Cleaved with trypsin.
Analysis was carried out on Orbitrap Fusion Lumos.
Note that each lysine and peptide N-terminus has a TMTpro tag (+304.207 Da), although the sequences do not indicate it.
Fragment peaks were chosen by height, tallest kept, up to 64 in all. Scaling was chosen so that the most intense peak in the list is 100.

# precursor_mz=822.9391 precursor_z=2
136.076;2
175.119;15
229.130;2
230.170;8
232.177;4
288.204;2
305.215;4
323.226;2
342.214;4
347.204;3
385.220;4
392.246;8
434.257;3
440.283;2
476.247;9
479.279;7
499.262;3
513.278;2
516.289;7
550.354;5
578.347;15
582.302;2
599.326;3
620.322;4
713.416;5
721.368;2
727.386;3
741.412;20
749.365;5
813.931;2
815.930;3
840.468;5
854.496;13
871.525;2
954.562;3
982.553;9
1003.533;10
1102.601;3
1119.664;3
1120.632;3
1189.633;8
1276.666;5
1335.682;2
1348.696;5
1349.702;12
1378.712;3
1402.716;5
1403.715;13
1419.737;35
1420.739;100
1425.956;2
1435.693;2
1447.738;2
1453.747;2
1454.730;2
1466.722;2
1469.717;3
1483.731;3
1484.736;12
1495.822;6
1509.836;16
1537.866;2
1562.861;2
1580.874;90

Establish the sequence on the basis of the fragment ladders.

The precursor has m/z 822.9391 and charge 2+, which gives a neutral mass of 1643.864 Da.

y ions: C-terminus first, starting mass water plus a proton (19.018):
y1 175.119: +156.101 = R
y2 288.204: +113.085 = L/I
y4 516.289: +228.085 = a gap consistent with M + P, or N + N
Last y -> MH+ (whole peptide): 1128.58 = residues not identified by this step

Beginning at a proton (1.007), read the b ions from the N-terminus:
b1 392.246: +391.239 = S with the terminal +304.21
b2 479.279: +87.033 = S
b3 578.347: +99.068 = V
b4 741.412: +163.065 = Y
b5 854.496: +113.084 = L/I
b6 982.553: +128.057 = Q

From b 982.553, y 516.289 and the neutral mass: 147.04 = M(+15.99)

From these steps alone: SSVYLQM[Oxidation]<gap 228.085>LR. Each L may be isoleucine.

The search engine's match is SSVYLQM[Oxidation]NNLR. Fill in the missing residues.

The gap of 228.085 is NN, calculated 228.086.
Whole peptide: calculated 1643.863 Da, measured 1643.864.

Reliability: 99%
Fragment assignments: 175.119 y1 | 288.204 y2 | 516.289 y4 | 392.246 b1 | 479.279 b2 | 578.347 b3 | 741.412 b4 | 854.496 b5 | 982.553 b6 | 385.220 y3-NH3 | 499.262 y4-NH3 | 599.326 y5-CH4SO | 727.386 y6-CH4SO | 840.468 y7-CH4SO | 1003.533 y8-CH4SO | 1102.601 y9-CH4SO | 1189.633 y10-CH4SO | 550.354 a3 | 713.416 a4 | 954.562 a6 | 813.931 precursor-H2O 2+ | 136.076 Imm-Y | 305.215 intact tag